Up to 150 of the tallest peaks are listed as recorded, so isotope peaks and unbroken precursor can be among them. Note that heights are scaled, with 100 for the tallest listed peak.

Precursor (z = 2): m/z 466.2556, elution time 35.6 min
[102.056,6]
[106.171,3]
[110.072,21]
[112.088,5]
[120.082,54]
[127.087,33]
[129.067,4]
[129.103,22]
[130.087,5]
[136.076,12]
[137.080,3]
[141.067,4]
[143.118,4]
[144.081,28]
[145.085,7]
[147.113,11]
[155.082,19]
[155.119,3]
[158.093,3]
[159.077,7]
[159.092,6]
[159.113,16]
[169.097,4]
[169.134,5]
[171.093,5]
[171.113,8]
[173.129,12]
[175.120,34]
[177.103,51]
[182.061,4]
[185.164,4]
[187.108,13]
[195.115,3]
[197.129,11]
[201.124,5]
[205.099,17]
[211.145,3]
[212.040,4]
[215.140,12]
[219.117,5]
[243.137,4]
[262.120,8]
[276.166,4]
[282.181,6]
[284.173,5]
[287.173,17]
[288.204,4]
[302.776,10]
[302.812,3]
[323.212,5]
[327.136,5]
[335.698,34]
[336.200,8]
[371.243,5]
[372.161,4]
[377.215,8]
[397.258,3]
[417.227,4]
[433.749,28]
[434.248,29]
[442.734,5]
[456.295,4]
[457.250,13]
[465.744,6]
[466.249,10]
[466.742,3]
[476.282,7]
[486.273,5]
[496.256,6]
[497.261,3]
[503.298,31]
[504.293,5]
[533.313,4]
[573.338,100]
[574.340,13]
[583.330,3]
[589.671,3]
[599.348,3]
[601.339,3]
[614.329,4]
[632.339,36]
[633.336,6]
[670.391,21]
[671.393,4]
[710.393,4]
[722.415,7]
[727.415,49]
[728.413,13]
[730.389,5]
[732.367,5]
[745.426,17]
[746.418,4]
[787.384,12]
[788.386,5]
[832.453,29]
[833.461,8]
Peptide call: GFGPPVTTR
Match probability: 99%
Mods: none | Formula: C42H66N12O12 | Theoretical neutral mass: 930.4923 Da | Share of listed intensity explained: 49% | Backbone bonds with an ion: 7 of 8 | Neutral mass: 930.497 Da
Fragment ions: Imm-R-NH3 = 112.09; Imm-F = 120.08; int. GP-CO = 127.09; int. GP = 155.08; y(1)-NH3 = 158.09; int. PV-CO = 169.13; int. VT-CO = 173.13; y(1) = 175.12; a(2) = 177.10; int. PP = 195.12; int. PV = 197.13; int. VT = 201.12; b(2) = 205.10; b(3) = 262.12; y(2) = 276.17; y(5)^2 = 287.17; y(6)^2 = 335.70; y(6)^2 isotope = 336.20; y(3) = 377.22; p-H2O^2 = 457.25; y(4) = 476.28; y(5) = 573.34; y(5) isotope = 574.34; y(6) = 670.39; y(6) isotope = 671.39; y(7)-NH3 = 710.39; y(7) = 727.42; y(7) isotope = 728.41

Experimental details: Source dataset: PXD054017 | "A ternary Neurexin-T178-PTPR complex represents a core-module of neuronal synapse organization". Organisms in this study: Mus musculus and Rattus norvegicus. Cleavage enzyme: trypsin. How were the ions fragmented? By HCD.